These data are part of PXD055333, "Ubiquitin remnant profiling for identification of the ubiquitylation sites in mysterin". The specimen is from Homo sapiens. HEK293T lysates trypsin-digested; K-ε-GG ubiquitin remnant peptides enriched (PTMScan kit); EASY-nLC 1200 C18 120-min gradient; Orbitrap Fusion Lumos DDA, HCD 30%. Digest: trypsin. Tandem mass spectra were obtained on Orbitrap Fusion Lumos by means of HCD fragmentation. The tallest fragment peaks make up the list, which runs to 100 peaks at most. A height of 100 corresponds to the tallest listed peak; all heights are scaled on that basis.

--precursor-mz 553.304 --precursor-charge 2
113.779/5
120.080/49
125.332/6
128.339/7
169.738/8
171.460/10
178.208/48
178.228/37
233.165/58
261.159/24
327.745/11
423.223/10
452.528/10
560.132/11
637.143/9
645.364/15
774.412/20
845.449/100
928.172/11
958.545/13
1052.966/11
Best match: FLAEQK(gg)QK, 0.98
Modifications: a diglycine remnant of ubiquitin on K6 | Share of listed intensity explained: 61% | Bonds covered: 4 of 7 | Residues the ladder does not order: Q5-K8
Matched peaks: 120.080 Imm-F; 233.165 a2; 261.159 b2; 423.223 y6^2+; 645.364 y4; 774.412 y5; 845.449 y6; 958.545 y7